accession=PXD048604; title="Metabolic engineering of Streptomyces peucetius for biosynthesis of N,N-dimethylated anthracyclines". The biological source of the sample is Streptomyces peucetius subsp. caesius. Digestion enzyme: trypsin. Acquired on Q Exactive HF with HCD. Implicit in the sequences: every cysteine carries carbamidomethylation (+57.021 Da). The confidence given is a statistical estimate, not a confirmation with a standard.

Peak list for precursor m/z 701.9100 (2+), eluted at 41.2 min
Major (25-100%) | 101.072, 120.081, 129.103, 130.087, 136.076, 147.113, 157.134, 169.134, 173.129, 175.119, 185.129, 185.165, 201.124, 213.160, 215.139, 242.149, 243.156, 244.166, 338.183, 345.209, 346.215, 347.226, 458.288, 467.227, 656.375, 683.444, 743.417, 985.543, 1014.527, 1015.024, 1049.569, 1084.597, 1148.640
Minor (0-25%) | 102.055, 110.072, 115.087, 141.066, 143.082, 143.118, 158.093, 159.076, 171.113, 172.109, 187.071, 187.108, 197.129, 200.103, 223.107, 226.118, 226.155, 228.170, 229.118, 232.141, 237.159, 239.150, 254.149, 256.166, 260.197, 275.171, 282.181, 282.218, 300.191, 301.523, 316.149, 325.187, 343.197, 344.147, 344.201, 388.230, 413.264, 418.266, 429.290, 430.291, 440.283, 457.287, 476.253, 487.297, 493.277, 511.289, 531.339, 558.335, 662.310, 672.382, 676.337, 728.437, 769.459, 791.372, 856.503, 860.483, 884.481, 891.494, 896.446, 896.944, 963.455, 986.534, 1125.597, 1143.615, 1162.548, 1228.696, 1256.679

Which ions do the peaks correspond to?
147.11 (y1 +K); 260.20 (y2 +L); 347.23 (y3 +S); 418.27 (y4 +A); 672.38 (b6); 743.42 (b7 +A); 856.50 (b8 +L); 985.54 (b9 +E); 493.28 (b9++); 1143.62 (b11 +AS); 129.10 (y1-H2O); 130.09 (y1-NH3); 239.15 (b2-NH3); 1125.60 (b11-H2O); 102.06 (imm(E)); 136.08 (imm(Y))

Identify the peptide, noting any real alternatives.
VRGYPVALEASLK
Assignment confidence: confident

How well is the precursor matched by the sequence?
m/z calculated: 701.9063. Resulting error: +5.3 ppm.